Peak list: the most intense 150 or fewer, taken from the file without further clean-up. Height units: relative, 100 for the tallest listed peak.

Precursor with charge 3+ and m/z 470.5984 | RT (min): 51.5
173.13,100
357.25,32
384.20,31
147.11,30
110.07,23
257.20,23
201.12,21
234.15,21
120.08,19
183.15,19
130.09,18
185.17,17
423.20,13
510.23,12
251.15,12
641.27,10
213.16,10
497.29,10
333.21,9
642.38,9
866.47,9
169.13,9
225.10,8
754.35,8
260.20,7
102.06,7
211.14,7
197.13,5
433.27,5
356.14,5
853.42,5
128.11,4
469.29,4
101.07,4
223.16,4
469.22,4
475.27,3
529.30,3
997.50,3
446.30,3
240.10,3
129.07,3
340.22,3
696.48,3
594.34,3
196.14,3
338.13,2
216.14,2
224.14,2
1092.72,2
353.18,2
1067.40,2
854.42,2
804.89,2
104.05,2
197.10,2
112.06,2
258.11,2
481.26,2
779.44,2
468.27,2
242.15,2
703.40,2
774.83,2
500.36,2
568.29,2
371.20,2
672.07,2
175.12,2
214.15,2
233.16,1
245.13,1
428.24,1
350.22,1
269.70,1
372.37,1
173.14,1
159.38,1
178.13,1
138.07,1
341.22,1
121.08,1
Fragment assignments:
104.05,imm(M)
110.07,imm(H)
130.09,y_1-NH3
147.11,y_1
173.13,a_2
183.15,internal-PL-CO
185.17,internal-LV-CO
197.10,internal-SH-CO
201.12,b_2
211.14,internal-PL
213.16,internal-LV
223.16,internal-HL-CO
225.10,internal-SH
245.13,internal-LM
251.15,internal-HL
260.20,y_2
338.13,internal-MSH-H2O
340.22,y_3-NH3
341.22,y_3-NH3 isotope
356.14,internal-MSH
357.25,y_3
423.20,internal-HLGD
469.22,internal-LMSH
529.30,y_5
642.38,y_6
779.44,y_7
866.47,y_8
997.50,y_9
Proposed peptide: SLVLMSHLGDPLK
How sure: 0.99
Other possibilities: none close
Formula: C63H108N16O18S | Monoisotopic mass: 1408.7748 Da | Cleavages seen: 9 of 12 | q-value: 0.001 | From protein: Phosphoglycerate kinase (pgk, S5ZMT7) | Measured neutral mass: 1408.773 Da | Order not fixed by the main ion series: S1-L2, V3-L4, G9-D10
Likely interfering peptide: FVHLPIEQIVSK (3+, m/z 470.61): y_2 234.15, y_3 333.21, b_3 384.20, y_4 446.30, b_4 497.29, b_5 594.34

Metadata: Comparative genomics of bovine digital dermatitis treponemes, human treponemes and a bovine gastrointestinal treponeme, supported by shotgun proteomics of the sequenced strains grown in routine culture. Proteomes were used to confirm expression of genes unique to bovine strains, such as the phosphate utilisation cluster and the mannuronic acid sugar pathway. Proteolysis was carried out with trypsin. Instrument of acquisition: Q Exactive.